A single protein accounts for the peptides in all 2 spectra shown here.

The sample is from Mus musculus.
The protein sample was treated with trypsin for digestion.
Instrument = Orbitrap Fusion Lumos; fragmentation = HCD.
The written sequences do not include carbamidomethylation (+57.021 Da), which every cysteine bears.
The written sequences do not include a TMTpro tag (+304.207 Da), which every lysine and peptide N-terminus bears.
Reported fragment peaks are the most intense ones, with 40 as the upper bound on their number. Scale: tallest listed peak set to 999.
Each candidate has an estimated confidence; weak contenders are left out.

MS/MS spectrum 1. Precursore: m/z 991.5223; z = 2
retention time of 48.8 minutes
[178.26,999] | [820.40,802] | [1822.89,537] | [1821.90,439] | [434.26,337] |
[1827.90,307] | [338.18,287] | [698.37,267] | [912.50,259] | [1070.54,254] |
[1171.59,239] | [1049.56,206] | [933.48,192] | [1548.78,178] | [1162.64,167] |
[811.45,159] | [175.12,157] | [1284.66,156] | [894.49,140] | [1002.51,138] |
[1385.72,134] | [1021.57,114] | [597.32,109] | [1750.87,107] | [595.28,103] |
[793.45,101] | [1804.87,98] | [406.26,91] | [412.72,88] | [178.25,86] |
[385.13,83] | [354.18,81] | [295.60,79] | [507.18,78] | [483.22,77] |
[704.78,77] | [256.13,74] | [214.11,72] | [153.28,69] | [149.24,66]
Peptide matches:
1. EYTLTHLPQGAEYR - firm, 99%
Assigned peaks: 175.12 y1 +R, 338.18 y2 +Y, 595.28 y5 +GAE, 820.40 y7 +PQ, 933.48 y8 +L, 1070.54 y9 +H, 1171.59 y10 +T, 1284.66 y11 +L, 1385.72 y12 +T, 1548.78 y13 +Y, 434.26 b1 +E, 597.32 b2 +Y, 698.37 b3 +T, 811.45 b4 +L, 912.50 b5 +T, 1049.56 b6 +H, 1162.64 b7 +L, 793.45 b4-H2O, 894.49 b5-H2O, 406.26 a1, 1021.57 a6, 354.18 int(PQGA), 483.22 int(PQGAE)

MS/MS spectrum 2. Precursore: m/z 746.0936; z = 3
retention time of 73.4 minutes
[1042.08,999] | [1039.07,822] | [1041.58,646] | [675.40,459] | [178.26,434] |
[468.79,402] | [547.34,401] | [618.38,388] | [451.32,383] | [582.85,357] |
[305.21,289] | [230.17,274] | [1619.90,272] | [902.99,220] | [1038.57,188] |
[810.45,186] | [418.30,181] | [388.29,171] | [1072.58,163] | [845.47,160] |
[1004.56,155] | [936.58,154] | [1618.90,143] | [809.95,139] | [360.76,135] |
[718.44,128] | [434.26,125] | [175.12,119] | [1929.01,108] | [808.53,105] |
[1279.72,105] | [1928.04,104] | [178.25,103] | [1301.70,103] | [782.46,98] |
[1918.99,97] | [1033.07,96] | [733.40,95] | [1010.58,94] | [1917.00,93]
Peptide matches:
1. LEAPELDLDSELRK - firm, 99%
Assigned peaks: 451.32 y1 +K, 360.76 y3^2 +LR, 936.58 y5 +SE, 468.79 y5^2, 582.85 y7^2 +LD, 1279.72 y8 +D, 1618.90 y11 +PEL, 809.95 y11^2, 845.47 y12^2 +A, 418.30 b1 +L, 547.34 b2 +E, 618.38 b3 +A, 1072.58 b7, 305.21 intact tag, 810.45 y11^2+i, 1619.90 y11+i

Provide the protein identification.
Titin (Ttn, A2ASS6).